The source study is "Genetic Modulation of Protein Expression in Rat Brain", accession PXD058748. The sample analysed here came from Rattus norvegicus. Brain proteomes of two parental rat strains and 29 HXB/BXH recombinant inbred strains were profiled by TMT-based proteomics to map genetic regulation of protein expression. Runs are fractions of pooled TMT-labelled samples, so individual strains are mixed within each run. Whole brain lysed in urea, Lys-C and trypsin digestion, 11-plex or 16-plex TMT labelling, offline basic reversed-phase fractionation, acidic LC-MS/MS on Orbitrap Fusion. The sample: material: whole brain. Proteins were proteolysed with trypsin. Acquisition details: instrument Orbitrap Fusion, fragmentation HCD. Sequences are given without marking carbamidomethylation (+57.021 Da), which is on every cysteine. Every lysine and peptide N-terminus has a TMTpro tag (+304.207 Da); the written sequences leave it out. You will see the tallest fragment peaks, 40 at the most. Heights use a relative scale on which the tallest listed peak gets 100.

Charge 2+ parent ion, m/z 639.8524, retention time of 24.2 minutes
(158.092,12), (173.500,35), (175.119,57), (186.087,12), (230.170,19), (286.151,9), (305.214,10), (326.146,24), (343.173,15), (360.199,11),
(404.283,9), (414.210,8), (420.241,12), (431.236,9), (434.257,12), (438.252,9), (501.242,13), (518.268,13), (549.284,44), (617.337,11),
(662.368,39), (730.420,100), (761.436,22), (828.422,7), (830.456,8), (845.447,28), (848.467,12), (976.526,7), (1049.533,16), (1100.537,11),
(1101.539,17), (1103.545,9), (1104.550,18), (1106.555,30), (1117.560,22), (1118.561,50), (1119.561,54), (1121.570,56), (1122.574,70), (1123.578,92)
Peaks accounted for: 158.092 y1-NH3; 175.119 y1; 186.087 internal-GQ; 286.151 y2-NH3; 305.214 tag ion; 343.173 y3-NH3; 360.199 y3; 414.210 y4-NH3; 431.236 y4; 434.257 b1; 501.242 y5-NH3; 518.268 y5; 549.284 b2; 617.337 y6; 662.368 b3; 730.420 y7; 761.436 b4; 828.422 y8-NH3; 830.456 b5-H2O; 845.447 y8; 848.467 b5; 976.526 b7
ID: EDLVSAGQR
Match confidence: 0.99
Error: +0.2 ppm
Backbone bonds with an ion: 8 of 8
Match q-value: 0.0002
Precursor neutral mass: 1277.690 Da
Residues the ladder does not order: none